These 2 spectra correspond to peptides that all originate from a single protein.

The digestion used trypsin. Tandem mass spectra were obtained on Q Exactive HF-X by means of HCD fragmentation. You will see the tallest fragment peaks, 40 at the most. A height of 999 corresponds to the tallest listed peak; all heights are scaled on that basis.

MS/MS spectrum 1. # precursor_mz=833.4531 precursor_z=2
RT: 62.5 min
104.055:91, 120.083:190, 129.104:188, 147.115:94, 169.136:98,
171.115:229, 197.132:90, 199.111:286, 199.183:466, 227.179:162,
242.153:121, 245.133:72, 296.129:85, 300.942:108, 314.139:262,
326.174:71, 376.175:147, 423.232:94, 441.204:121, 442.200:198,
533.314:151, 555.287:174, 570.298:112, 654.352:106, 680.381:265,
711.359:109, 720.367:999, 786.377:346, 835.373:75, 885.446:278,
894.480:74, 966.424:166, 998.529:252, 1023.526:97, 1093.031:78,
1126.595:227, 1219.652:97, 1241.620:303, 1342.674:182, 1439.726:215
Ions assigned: {"147.115": "y1", "423.232": "y3", "570.298": "y4", "786.377": "y6", "885.446": "y7", "998.529": "y8", "1126.595": "y10", "1241.620": "y11", "1342.674": "y12", "1439.726": "y13", "720.367": "y13++", "227.179": "b2", "129.104": "y1-H2O", "555.287": "y10-NH3++", "711.359": "y13-H2O++", "199.183": "a2", "171.115": "internal PT-CO", "199.111": "internal PT", "242.153": "internal GAL", "296.129": "internal PTD-H2O", "314.139": "internal PTD", "442.200": "internal PTDGA", "120.083": "Imm-F"}
Candidates:
* LLPTDGALVSEFFEK (secure, 99%)

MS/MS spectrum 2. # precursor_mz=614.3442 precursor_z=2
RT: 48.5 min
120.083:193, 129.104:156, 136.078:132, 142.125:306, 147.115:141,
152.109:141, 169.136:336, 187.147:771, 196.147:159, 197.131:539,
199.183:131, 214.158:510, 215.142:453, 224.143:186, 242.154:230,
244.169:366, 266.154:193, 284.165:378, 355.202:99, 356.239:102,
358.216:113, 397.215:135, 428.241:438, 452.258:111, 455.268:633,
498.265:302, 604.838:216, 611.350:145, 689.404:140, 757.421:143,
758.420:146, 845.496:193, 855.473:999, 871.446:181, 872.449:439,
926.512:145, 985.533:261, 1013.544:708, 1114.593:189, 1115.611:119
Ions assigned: {"147.115": "y1", "397.215": "y3", "498.265": "y4", "611.350": "y5", "758.420": "y6", "855.473": "y7", "428.241": "y7++", "926.512": "y8", "1013.544": "y9", "1114.593": "y10", "215.142": "b2", "129.104": "y1-H2O", "197.131": "b2-H2O", "284.165": "b3-H2O", "355.202": "b4-H2O", "452.258": "b5-H2O", "187.147": "a2", "358.216": "internal PFL", "120.083": "Imm-F", "136.078": "Imm-Y"}
Candidates:
* LTSAPFLTSYK (secure, 99%)

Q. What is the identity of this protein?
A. tRNA (guanine-N(7)-)-methyltransferase (trmB, A0A1D2L712, Brochothrix thermosphacta).

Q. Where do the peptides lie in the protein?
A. LLPTDGALVSEFFEK (92-106), LTSAPFLTSYK (130-140).

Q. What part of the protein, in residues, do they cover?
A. They account for 26 of the protein's 212 residues (12%).